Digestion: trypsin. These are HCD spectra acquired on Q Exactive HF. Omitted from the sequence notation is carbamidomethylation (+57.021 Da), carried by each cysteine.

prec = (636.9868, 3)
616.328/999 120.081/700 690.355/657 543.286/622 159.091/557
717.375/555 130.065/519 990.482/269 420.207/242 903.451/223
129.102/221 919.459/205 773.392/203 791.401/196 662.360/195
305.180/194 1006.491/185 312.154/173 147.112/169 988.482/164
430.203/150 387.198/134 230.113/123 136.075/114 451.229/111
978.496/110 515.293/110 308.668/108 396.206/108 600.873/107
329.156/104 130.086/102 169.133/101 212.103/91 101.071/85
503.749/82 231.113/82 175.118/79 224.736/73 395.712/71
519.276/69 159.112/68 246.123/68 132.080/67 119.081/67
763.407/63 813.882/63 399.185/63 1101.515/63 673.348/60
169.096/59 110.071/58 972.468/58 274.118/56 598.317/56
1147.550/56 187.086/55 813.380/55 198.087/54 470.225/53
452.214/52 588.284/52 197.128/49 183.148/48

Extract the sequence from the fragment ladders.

For the precursor at m/z 636.9868 in charge state 3+, the neutral mass is 1907.939 Da.

The y ladder begins at 19.018 (water plus a proton) and is read from the C-terminus:
y1 147.112: +128.094 = K
y3 305.180: +158.068 = a gap consistent with A + S, or G + T
y4 420.207: +115.027 = D
y5 519.276: +99.069 = V
y6 616.328: +97.052 = P
y7 717.375: +101.047 = T
y8 903.451: +186.076 = W
y9 990.482: +87.031 = S
Delta mass, final y ion to intact peptide (MH+): 918.46 = an unread stretch

b series, reading in from the N-terminus, initial value a proton (1.007):
b? 329.156: +328.149 = an unread stretch
b? 430.203: +101.047 = T
b? 543.286: +113.083 = L/I
b? 690.355: +147.069 = F
b? 791.401: +101.046 = T
b? 919.459: +128.058 = Q
b? 1006.491: +87.032 = S

Result: [328.149]TLFTQSWTPVD[158.068]K, incomplete where a mass is shown. L = Leu or Ile.

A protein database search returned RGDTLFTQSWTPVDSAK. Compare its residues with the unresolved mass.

328.149: RGD, 328.150 by calculation
158.068: SA, 158.069 by calculation
Peptide mass: 1907.938 Da (calculated).

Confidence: confident
Explained peaks: y1 +K = 147.112, y3 +SA = 305.180, y4 +D = 420.207, y5 +V = 519.276, y6 +P = 616.328, y6++ = 308.668, y7 +T = 717.375, y8 +W = 903.451, y9 +S = 990.482, b3 +RGD = 329.156, b4 +T = 430.203, b5 +L = 543.286, b6 +F = 690.355, b7 +T = 791.401, b7++ = 396.206, b8 +Q = 919.459, b9 +S = 1006.491, b9++ = 503.749, y1-H2O = 129.102, y1-NH3 = 130.086, y6-H2O = 598.317, y9-H2O = 972.468, y10-NH3 = 1101.515, b7-H2O = 773.392, b7-H2O++ = 387.198, b8-H2O++ = 451.229, b9-H2O = 988.482, a5 = 515.293, a6 = 662.360, a7 = 763.407, a9 = 978.496, int PV-CO = 169.133, int PV = 197.128, int TQ-H2O = 212.103, int TQ = 230.113, int SW-CO = 246.123, int SW = 274.118, int PVD = 312.154, int PVDS = 399.185, int PVDSA = 470.225, immonium Q = 101.071, immonium F = 120.081, immonium W = 159.091